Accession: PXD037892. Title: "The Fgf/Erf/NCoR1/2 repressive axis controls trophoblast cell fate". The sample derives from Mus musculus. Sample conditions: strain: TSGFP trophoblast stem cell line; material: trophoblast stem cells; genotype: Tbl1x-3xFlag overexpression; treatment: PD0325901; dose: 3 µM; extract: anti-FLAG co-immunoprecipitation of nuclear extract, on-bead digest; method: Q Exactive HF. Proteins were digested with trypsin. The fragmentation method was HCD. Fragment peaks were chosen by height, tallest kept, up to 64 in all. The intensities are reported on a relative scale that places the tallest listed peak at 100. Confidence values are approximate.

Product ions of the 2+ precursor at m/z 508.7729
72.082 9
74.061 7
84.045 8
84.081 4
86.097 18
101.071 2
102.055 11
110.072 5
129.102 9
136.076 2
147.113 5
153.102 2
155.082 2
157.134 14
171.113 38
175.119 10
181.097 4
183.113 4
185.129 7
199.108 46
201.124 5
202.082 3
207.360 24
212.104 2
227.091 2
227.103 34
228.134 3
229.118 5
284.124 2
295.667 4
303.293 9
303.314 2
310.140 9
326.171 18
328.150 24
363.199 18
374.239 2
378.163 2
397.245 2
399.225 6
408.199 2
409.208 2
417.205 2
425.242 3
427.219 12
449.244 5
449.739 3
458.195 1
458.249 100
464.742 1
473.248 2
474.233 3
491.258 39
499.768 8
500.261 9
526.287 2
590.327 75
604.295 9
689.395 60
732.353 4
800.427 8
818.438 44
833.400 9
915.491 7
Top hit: TPEVVQSTR [99%]
PTMs: none
Formula: C42H73N13O16
Theoretical neutral mass: 1015.5298 Da
Precursor mass error: +1.4 ppm
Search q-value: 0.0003
Identified fragments: 72.082 imm V | 74.061 a1 | 84.045 imm E-H2O | 101.071 imm Q | 102.055 imm E | 171.113 a2 | 175.119 y1 | 181.097 b2-H2O | 199.108 b2 | 201.124 EV-CO internal | 227.103 PE internal | 228.134 VQ internal | 229.118 EV internal | 295.667 y5 2+ | 310.140 b3-H2O | 326.171 PEV internal | 328.150 b3 | 363.199 y3 | 399.225 a4 | 409.208 b4-H2O | 425.242 PEVV internal | 427.219 b4 | 449.244 y8-H2O 2+ | 449.739 y8-NH3 2+ | 458.249 y8 2+ | 473.248 y4-H2O | 474.233 y4-NH3 | 491.258 y4 | 499.768 precursor-H2O 2+ | 500.261 precursor-NH3 2+ | 526.287 b5 | 590.327 y5 | 689.395 y6 | 800.427 y7-H2O | 818.438 y7 | 915.491 y8